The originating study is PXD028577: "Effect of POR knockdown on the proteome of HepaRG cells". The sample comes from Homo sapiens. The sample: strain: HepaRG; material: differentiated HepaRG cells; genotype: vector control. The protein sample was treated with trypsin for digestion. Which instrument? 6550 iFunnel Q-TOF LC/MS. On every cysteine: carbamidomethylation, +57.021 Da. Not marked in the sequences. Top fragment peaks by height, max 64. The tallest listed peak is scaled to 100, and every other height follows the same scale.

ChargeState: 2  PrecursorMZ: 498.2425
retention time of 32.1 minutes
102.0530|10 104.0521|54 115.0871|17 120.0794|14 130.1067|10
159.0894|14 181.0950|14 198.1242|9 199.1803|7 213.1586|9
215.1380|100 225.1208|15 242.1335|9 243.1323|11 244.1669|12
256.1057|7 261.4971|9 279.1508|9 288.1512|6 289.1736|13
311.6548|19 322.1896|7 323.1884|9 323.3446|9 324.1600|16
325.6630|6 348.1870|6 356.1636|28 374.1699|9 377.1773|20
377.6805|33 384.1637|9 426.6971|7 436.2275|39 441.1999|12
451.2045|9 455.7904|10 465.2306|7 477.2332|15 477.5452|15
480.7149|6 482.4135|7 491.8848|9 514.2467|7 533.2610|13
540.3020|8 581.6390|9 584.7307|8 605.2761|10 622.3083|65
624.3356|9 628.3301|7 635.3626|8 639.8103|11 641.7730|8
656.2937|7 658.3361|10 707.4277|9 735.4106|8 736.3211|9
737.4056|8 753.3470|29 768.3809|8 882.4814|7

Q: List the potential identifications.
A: ELMWNFR (highly likely, 95%)

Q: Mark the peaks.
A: 322.1896 (y2), 436.2275 (y3), 622.3083 (y4), 311.6548 (y4++), 753.3470 (y5), 377.1773 (y5++), 243.1323 (b2), 374.1699 (b3), 605.2761 (y4-NH3), 736.3211 (y5-NH3), 225.1208 (b2-H2O), 356.1636 (b3-H2O), 102.0530 (a1), 215.1380 (a2), 104.0521 (immonium M), 120.0794 (immonium F), 159.0894 (immonium W)

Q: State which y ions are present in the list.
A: y2, y3, y4 and y5.

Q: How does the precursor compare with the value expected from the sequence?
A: With a calculated m/z of 498.2420, the error comes to +1.0 ppm.